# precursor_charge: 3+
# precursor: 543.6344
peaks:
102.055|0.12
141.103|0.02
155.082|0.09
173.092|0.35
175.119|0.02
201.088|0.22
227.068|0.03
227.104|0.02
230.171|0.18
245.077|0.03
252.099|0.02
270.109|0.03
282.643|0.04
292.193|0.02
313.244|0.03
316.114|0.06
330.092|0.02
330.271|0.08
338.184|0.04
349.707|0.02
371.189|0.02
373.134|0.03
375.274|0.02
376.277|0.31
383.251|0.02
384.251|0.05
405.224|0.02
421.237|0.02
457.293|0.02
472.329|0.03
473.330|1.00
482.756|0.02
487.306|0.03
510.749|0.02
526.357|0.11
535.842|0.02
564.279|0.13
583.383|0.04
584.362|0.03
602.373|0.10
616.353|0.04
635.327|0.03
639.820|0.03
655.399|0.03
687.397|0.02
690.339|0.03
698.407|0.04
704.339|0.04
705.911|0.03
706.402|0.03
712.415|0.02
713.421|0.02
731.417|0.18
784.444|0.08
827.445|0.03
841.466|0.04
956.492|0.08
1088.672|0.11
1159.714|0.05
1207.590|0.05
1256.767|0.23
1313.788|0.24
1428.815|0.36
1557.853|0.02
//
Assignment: AEDGPAK[TMT6plex]EEPK[TMT6plex]
P(correct): 99%
Modifications: a TMT 6/10/11-plex tag on K7 and a TMT 6/10/11-plex tag on K11
Mass error: -0.6 ppm
Cleavages seen: 10 of 10
Source protein: Neuromodulin (Gap43, P06837)
Protein positions: 147-157
Precursor neutral mass: 1627.881 Da
Residues the ladder does not order: none
Labelled peaks: y_1 +K[TMT6plex] (376.277), y_2 +P (473.330), y_3 +E (602.373), y_4 +E (731.417), y_5 +K[TMT6plex] (1088.672), y_6 +A (1159.714), y_7 +P (1256.767), y_8 +G (1313.788), y_9 +D (1428.815), y_10 +E (1557.853), b_2 +AE (201.088), b_3 +D (316.114), b_4 +G (373.134), y_3-H2O (584.362), y_5-H2O++ (535.842), y_9-H2O++ (705.911), y_9-NH3++ (706.402), a_2 (173.092), internal GP (155.082), internal ED-H2O (227.068), internal EP (227.104), internal ED (245.077), internal DGP (270.109), internal K[TMT6plex]E (487.306), internal PAK[TMT6plex] (526.357), internal GPAK[TMT6plex] (583.383), internal K[TMT6plex]EE (616.353), internal PAK[TMT6plex]E (655.399), internal PAK[TMT6plex]EE (784.444), Imm-E (102.055), intact tag (230.171)

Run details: The analysed material came from Mus musculus. Protease: trypsin. Spectrometer: LTQ Orbitrap Velos. Peaks come from MaxQuant's processed lists, in which most multiply charged fragments are given as 1+.